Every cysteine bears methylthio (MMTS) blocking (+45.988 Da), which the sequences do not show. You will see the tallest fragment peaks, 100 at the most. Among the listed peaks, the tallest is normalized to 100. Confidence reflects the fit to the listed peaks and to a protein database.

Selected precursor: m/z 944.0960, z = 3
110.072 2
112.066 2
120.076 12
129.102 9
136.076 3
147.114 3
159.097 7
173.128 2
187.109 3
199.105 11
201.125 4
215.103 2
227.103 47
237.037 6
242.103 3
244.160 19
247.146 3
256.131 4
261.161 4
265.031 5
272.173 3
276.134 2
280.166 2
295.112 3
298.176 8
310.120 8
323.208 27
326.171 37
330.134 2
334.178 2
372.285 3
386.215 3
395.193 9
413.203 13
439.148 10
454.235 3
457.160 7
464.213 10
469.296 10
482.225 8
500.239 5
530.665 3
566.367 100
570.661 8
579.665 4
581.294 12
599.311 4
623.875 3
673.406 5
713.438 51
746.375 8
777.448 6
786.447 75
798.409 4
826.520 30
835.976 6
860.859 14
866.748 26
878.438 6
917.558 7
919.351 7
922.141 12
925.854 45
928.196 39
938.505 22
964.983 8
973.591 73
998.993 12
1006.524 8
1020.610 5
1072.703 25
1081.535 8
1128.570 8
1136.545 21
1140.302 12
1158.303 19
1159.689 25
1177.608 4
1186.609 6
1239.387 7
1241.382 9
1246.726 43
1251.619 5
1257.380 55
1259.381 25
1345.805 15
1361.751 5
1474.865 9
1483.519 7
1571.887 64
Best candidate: no reliable match

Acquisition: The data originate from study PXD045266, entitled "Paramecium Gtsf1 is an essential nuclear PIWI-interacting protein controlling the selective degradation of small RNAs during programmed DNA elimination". Sample organism: Paramecium triaurelia. Recorded for this sample: strain: 51; material: whole cells; time: about 1.5 h before onset of autogamy; extract: anti-FLAG immunoprecipitation. Peptides were generated by digestion with trypsin. MS instrument: LTQ Orbitrap Elite.